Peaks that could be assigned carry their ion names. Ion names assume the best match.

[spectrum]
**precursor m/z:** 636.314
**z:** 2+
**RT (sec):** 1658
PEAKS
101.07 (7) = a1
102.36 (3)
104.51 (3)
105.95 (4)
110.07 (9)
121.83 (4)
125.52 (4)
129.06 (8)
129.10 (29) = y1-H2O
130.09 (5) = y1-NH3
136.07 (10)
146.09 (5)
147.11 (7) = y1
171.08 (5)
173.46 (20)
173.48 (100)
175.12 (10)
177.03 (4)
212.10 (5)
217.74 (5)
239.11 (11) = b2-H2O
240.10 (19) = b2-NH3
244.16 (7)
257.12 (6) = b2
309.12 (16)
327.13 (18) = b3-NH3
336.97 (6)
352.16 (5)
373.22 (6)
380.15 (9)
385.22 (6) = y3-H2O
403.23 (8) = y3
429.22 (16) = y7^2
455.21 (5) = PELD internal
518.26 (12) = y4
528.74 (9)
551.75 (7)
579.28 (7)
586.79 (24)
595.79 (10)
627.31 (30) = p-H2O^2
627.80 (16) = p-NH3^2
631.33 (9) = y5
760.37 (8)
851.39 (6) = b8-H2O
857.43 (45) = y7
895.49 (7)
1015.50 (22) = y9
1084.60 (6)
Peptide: QQSAPELDQQK
Certainty: 99%
PTMs: none; Elemental formula: C52H86N16O21; Monoisotopic mass: 1270.6153 Da; Explained intensity: 46%; Cleavages seen: 6 of 10; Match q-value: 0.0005; Measured neutral mass: 1270.613 Da; Residues the ladder does not order: S3-A4, P5-E6

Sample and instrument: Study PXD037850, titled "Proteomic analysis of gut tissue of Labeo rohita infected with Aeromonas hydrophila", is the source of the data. organism=Labeo rohita. Cleavage enzyme: trypsin. MS instrument: Orbitrap Fusion | fragmentation: HCD.